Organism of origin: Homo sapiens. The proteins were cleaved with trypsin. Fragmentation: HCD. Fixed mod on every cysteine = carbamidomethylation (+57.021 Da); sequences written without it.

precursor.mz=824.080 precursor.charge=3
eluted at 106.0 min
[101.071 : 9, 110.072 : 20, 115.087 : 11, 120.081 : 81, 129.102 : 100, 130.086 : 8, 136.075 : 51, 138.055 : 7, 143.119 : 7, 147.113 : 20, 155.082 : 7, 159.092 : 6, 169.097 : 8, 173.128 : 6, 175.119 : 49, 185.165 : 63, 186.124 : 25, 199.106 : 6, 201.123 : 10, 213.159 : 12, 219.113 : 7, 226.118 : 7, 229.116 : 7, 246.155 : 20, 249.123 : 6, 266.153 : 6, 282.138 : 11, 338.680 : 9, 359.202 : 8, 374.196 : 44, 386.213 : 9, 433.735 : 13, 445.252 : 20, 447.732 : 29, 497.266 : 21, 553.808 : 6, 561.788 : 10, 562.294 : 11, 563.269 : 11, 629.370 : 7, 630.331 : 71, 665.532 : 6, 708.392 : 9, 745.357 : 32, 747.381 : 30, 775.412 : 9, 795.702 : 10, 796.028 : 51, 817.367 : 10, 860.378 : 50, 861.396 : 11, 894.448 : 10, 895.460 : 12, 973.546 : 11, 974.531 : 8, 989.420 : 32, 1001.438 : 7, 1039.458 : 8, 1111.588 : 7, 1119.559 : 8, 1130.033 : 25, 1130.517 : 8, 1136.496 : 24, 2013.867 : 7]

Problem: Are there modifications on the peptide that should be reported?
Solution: Yes, deamidation on N15.

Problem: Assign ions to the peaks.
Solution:
101.071 → Q immonium
110.072 → H immonium
120.081 → F immonium
155.082 → int(PG)
175.119 → y1
185.165 → a2
201.123 → int(DI-CO)
213.159 → b2
219.113 → int(AF)
229.116 → int(DI)
246.155 → y2
445.252 → y5
553.808 → b10^2
563.269 → int(PGRHD)
630.331 → y7
745.357 → y8
775.412 → b7
860.378 → y9
989.420 → y10
1136.496 → y11

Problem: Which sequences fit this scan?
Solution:
#1 LVPGRHDIAFVEFEN(+0.98)DGQAGAAR | 0.90

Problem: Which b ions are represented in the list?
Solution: b2, b7 and b10.

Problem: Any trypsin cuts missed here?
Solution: Number missed: 1, directly after R5.

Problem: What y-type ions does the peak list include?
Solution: y1, y2, y5, y7, y8, y9, y10 and y11.